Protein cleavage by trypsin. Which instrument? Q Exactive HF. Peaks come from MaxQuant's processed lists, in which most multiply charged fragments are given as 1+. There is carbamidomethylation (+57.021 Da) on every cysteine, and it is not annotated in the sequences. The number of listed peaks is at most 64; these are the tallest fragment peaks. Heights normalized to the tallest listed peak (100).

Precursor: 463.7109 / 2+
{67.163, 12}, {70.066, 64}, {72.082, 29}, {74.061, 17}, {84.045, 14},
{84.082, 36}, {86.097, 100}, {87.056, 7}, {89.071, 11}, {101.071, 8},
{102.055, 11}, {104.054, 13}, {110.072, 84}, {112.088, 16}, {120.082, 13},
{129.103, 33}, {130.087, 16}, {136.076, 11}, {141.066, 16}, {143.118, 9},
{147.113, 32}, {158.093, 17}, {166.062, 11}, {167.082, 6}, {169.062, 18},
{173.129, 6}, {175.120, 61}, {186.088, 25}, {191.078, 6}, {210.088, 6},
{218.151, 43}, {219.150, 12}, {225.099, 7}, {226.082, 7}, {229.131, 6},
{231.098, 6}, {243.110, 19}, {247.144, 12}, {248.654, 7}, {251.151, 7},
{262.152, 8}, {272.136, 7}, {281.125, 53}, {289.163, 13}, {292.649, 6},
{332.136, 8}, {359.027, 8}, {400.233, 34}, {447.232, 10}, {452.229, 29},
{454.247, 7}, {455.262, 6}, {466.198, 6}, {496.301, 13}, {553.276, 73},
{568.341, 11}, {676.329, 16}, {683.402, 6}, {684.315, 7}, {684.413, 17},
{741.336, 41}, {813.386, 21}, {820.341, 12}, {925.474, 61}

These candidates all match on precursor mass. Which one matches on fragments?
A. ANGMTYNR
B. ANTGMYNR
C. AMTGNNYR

Final answer: A, ANGMTYNR.

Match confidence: very strong, 99%
Fragment annotation: 553.276: y(4); 175.120: y(1); 741.336: y(6); 452.229: y(3); 186.088: b(2); 243.110: b(3); 169.062: b(2)-NH3; 74.061: imm. T; 158.093: a(2); 112.088: imm. R-NH3; 104.054: imm. M; 289.163: y(2); 136.076: imm. Y; 684.315: y(5); 272.136: y(2)-NH3; 225.099: b(3)-H2O; 87.056: imm. N; 226.082: b(3)-NH3